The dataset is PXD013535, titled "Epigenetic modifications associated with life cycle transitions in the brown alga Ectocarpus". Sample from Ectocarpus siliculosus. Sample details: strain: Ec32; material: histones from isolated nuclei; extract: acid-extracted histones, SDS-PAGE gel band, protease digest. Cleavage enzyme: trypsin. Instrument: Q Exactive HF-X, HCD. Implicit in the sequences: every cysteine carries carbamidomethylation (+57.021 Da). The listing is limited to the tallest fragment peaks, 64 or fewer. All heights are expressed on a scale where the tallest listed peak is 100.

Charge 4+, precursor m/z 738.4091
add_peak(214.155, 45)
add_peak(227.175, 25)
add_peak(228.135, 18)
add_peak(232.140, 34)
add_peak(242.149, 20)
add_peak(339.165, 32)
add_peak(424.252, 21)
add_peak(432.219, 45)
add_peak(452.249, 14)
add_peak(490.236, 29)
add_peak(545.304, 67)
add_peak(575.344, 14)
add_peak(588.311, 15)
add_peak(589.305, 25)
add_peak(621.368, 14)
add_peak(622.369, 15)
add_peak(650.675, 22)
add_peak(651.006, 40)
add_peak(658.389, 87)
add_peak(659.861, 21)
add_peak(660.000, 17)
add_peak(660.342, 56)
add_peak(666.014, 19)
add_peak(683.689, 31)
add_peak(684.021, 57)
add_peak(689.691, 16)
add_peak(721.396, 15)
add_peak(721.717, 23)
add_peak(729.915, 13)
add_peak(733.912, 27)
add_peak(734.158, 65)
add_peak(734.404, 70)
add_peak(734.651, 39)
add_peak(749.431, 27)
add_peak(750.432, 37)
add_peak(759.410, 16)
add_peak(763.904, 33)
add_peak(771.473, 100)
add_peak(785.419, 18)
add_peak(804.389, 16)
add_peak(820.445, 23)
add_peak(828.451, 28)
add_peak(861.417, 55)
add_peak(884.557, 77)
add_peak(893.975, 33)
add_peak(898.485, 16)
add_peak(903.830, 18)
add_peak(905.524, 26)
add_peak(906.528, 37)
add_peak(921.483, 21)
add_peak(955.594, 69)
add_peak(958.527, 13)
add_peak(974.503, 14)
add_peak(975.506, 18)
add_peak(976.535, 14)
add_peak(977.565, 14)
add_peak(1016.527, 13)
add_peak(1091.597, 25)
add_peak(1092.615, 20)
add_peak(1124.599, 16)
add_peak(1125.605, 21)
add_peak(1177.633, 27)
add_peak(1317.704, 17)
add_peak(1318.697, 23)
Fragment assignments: y(2) +GR (232.140); y(4) +AE (432.219); y(5) +L (545.304); y(6) +L (658.389); y(7) +I (771.473); y(8) +I (884.557); y(9) +A (955.594); y(11) 2+ +GH (575.344); y(14) 2+ +FDD (763.904); y(15) 2+ +I (820.445); y(16) 2+ +F (893.975); y(21) 2+ (1177.633); y(21) 3+ (785.419); y(24) 3+ +NIK (903.830); b(2) +QL (242.149); b(17) 3+ (666.014); b(18) 3+ +A (689.691); b(3)-NH3 (339.165); b(4)-NH3 (452.249); b(16)-NH3 2+ (921.483); a(2) (214.155); precursor-H2O 4+ (733.912); precursor-NH3 4+ (734.158); int. II (227.175); int. LN (228.135); precursor-NH3 4+ isotope (734.404); precursor-NH3 4+ 2nd isotope (734.651)
Proposed peptide: QLNIKPQVDKFIFDDGHAIILLAEGR 99%
Mods: none | Mass error: -0.1 ppm | Intensity explained: 55% | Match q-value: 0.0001 | Species: Ectocarpus siliculosus | Observed mass: 2949.607 Da